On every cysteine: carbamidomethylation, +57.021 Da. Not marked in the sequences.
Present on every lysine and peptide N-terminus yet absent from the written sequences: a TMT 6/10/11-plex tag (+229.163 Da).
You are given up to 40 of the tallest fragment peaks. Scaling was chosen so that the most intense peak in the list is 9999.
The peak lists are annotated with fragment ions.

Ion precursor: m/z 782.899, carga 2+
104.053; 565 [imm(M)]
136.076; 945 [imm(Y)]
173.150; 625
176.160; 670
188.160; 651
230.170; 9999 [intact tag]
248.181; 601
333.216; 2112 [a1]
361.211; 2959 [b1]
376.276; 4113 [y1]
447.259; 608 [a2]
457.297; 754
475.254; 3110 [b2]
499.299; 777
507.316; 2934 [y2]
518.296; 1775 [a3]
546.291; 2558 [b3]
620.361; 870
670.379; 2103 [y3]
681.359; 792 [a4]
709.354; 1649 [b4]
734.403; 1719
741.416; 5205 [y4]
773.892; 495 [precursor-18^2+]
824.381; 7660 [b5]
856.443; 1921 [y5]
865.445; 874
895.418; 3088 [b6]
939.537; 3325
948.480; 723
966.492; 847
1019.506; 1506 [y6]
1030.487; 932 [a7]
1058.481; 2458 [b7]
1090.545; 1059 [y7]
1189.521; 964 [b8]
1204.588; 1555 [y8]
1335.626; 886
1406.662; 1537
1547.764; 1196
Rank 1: MNAYDAYMK - 0.99
Chemical formula: C64[13C]8H111N13[15N]2O19S2
Monoisotopic mass: 1563.7831 Da
Bonds covered: 8 of 8
Protein: Bacilliredoxin SAV1428 (SAV1428, Q99U60)
Protein positions: 1-9
Taxon: Staphylococcus aureus
Observed mass: 1563.783 Da

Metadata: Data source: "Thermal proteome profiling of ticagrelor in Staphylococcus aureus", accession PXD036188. Sample from Staphylococcus aureus. Cleaved with trypsin. Acquisition was done on Q Exactive.